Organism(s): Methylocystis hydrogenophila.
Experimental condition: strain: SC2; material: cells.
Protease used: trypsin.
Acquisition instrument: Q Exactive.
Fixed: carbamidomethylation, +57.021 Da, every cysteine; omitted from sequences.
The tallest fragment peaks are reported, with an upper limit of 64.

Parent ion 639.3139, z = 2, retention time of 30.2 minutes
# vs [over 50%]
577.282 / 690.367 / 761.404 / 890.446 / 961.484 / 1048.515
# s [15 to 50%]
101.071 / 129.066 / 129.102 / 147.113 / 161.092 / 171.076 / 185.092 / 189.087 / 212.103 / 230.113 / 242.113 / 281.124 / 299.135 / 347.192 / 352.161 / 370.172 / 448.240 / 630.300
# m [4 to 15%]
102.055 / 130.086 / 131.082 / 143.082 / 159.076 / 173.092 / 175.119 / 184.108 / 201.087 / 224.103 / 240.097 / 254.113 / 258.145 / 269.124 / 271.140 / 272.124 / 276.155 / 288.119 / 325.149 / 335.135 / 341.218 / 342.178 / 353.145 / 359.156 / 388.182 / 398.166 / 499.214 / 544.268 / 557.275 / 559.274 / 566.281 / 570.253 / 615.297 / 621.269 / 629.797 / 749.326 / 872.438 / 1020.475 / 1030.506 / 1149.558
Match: GATSAEAIETAEK
Match confidence: 0.99
PTMs: none | Elemental formula: C52H88N14O23 | Monoisotopic mass: 1276.6147 Da | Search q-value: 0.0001 | Source protein: Leucine--tRNA ligase (leuS, A0A3G8M1A8) | Precursor neutral mass: 1276.613 Da
Explained peaks: {"101.071": "a2", "102.055": "imm. E", "129.066": "b2", "129.102": "y1-H2O", "130.086": "y1-NH3", "131.082": "int(SA-CO)", "147.113": "y1", "159.076": "int(SA)", "161.092": "int(TS-CO)", "171.076": "int(TS-H2O)", "173.092": "int(AT)", "189.087": "int(TS)", "201.087": "int(AE)", "212.103": "b3-H2O", "230.113": "b3", "254.113": "int(AEA-H2O)", "258.145": "y2-H2O", "272.124": "int(AEA)", "276.155": "y2", "288.119": "int(SAE)", "299.135": "b4-H2O", "347.192": "y3", "359.156": "int(SAEA)", "370.172": "b5-H2O", "388.182": "b5", "448.240": "y4", "499.214": "b6-H2O", "559.274": "y5-H2O", "566.281": "y11-H2O++", "570.253": "b7-H2O", "577.282": "y5", "690.367": "y6", "761.404": "y7", "872.438": "y8-H2O", "890.446": "y8", "961.484": "y9", "1030.506": "y10-H2O", "1048.515": "y10", "1149.558": "y11"}